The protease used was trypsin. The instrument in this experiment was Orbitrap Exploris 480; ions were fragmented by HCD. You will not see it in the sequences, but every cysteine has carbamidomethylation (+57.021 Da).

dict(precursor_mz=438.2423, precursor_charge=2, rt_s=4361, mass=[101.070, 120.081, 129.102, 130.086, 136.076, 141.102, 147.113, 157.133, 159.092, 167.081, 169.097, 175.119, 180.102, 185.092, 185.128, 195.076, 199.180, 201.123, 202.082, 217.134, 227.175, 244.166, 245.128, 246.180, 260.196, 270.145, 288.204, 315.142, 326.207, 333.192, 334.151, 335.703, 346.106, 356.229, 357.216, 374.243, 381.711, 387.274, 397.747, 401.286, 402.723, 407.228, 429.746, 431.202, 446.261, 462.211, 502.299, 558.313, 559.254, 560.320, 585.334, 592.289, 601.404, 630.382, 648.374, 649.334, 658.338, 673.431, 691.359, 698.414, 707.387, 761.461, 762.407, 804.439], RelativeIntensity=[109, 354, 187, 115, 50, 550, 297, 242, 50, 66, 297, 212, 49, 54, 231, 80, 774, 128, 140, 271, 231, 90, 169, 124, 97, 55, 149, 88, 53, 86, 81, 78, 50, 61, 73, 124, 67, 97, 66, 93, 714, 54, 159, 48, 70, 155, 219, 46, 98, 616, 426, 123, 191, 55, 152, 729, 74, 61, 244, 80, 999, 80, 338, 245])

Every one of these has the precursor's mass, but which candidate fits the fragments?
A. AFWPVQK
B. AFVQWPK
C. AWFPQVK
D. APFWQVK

Candidate D, APFWQVK. Count of matched b and y ions: 4 for A, 5 for B, 5 for C and 8 for D.

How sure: near certain
What each peak is: 147.113 [y1], 246.180 [y2], 374.243 [y3], 560.320 [y4], 707.387 [y5], 804.439 [y6], 402.723 [y6 2+], 169.097 [b2], 129.102 [y1-H2O], 130.086 [y1-NH3], 356.229 [y3-H2O], 357.216 [y3-NH3], 141.102 [a2], 462.211 [int(FWQ)], 658.338 [int(PFWQV)], 101.070 [Q immonium], 120.081 [F immonium], 159.092 [W immonium]